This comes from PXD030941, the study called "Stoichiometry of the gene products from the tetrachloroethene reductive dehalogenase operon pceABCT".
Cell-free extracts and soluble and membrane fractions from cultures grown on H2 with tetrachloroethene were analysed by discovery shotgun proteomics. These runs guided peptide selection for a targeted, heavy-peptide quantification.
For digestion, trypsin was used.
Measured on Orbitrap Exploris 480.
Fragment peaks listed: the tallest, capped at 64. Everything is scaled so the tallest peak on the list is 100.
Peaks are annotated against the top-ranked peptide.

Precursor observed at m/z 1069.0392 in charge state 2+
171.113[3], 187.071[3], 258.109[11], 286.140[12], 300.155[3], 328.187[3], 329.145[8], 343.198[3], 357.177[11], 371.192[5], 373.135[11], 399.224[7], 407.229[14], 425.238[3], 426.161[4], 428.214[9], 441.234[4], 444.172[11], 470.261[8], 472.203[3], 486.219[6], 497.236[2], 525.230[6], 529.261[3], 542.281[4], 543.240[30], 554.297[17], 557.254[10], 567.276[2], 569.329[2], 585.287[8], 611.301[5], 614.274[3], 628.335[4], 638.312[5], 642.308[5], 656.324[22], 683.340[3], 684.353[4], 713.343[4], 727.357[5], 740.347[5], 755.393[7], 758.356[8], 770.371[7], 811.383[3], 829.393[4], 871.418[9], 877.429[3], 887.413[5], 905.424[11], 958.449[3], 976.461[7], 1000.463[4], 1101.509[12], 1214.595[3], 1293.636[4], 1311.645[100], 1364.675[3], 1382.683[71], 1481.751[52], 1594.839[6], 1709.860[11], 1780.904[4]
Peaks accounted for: 407.229 -> y3 +PYK, 554.297 -> y4 +F, 683.340 -> y5 +E, 770.371 -> y6 +S, 871.418 -> y7 +T, 1000.463 -> y8 +E, 1101.509 -> y9 +T, 1214.595 -> y10 +I, 1311.645 -> y11 +P, 1382.683 -> y12 +A, 1481.751 -> y13 +V, 1594.839 -> y14 +I, 1709.860 -> y15 +D, 1780.904 -> y16 +A, 171.113 -> b2 +VA, 286.140 -> b3 +D, 357.177 -> b4 +A, 428.214 -> b5 +A, 543.240 -> b6 +D, 656.324 -> b7 +I, 755.393 -> b8 +V, 1293.636 -> y11-H2O, 1364.675 -> y12-H2O, 525.230 -> b6-H2O, 638.312 -> b7-H2O, 187.071 -> int. AD, 258.109 -> int. ADA, 300.155 -> int. ADI, 328.187 -> int. DIV, 329.145 -> int. ADAA, 371.192 -> int. AADI, 373.135 -> int. DAAD, 399.224 -> int. ADIV, 441.234 -> int. PITE, 542.281 -> int. PITET
First choice: VADAADIVAPITETSEFPYK, probability 99%
Monoisotopic mass: 2136.0627 Da
Bond coverage: 16 of 19
Cleavage: one end was not made by the enzyme
Stretches of unproven order: V1-A2, P18-K20